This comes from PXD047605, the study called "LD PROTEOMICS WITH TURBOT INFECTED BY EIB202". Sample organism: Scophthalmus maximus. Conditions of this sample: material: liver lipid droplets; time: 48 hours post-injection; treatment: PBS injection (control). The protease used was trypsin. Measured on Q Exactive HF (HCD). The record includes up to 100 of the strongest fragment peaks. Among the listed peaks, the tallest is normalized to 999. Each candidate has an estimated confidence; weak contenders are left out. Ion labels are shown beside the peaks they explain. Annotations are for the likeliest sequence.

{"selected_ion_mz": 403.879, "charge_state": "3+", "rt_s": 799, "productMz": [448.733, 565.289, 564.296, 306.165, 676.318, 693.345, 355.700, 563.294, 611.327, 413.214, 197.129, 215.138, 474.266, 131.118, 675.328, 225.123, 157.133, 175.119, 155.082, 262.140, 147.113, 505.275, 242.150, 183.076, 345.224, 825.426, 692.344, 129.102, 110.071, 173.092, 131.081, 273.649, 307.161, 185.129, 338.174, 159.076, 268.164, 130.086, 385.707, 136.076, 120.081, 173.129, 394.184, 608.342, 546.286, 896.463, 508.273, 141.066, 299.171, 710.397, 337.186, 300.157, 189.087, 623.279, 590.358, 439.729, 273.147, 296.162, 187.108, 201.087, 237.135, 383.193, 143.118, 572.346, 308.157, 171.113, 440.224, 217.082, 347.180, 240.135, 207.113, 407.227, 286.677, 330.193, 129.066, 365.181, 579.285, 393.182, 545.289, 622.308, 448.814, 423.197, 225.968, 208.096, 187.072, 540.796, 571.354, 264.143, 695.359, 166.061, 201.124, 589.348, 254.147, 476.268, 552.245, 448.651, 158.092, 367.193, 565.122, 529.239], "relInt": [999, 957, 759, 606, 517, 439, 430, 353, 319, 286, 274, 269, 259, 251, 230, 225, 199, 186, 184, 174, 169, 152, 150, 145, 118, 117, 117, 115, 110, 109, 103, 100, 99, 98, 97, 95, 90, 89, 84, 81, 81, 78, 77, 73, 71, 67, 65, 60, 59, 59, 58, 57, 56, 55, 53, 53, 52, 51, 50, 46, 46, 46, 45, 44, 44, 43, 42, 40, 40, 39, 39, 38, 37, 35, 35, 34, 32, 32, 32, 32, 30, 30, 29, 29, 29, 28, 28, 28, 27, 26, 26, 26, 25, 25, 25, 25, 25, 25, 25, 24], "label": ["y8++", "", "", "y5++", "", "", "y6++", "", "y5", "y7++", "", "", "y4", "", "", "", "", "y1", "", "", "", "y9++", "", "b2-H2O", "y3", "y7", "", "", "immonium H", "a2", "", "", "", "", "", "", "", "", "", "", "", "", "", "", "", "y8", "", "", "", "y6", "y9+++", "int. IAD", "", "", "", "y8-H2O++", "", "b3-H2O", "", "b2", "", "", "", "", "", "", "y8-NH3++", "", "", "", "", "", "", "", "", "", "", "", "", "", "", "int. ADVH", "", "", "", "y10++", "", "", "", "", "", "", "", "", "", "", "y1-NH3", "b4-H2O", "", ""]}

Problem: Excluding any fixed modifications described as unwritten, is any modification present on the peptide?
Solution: Negative.

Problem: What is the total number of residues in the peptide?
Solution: Length: 11 residues.

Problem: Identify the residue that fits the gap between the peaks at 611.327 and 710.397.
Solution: Measured gap 99.070 versus residue mass 99.068: a match to valine (V).

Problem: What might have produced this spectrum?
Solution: EAIADVHEGIR (0.99)